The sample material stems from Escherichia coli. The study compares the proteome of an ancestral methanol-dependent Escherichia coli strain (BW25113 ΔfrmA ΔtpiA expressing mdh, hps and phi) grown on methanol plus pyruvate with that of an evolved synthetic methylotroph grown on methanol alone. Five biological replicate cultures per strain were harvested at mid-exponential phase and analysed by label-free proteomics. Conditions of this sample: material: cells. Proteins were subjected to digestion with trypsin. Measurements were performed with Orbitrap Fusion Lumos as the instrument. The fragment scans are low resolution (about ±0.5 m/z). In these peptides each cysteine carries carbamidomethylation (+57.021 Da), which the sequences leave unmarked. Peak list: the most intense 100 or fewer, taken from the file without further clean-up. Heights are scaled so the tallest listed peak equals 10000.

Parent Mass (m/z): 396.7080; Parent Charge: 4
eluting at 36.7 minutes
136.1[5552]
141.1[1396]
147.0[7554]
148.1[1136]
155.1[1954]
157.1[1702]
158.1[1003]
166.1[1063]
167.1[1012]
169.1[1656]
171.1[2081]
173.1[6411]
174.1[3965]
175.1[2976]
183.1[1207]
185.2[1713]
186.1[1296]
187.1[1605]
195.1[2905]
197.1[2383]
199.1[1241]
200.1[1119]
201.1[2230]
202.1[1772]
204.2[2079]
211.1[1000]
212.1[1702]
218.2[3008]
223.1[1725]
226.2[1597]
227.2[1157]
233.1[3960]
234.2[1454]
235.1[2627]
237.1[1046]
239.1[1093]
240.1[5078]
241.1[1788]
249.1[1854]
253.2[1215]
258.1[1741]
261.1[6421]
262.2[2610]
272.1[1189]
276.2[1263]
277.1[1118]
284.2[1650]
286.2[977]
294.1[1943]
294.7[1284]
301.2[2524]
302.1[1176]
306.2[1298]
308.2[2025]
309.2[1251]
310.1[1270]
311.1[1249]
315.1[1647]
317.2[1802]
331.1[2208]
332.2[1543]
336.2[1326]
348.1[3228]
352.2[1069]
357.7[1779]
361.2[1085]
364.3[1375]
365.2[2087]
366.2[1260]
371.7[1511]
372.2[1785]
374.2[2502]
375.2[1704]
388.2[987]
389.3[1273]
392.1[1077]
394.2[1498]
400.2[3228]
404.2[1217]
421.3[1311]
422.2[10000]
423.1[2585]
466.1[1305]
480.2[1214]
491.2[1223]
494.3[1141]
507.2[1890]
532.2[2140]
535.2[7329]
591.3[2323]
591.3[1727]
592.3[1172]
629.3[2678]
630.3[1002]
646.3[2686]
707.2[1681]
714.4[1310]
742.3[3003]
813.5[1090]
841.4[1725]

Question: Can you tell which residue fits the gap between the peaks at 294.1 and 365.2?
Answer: Between the peaks lies a gap of 71.1, matching alanine (A), for which the residue mass is 71.0.

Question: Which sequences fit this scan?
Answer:
- HRATYIVVHDGMGK: 0.99

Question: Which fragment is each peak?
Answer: [(422.2, "y(8)²⁺"), (147.0, "y(1)"), (136.1, "immonium Y"), (348.1, "b(3)-NH3"), (742.3, "b(6)"), (629.3, "b(5)"), (365.2, "b(3)"), (204.2, "y(2)"), (294.1, "b(2)"), (507.2, "y(5)"), (841.4, "b(7)"), (421.3, "b(7)²⁺"), (466.1, "b(4)"), (392.1, "y(4)"), (630.3, "b(5) M+1")]

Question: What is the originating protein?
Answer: Uncharacterized Nudix hydrolase YfcD (yfcD, P65558), residues 37 to 50.

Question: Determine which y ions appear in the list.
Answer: y1, y2, y4, y5 and y8.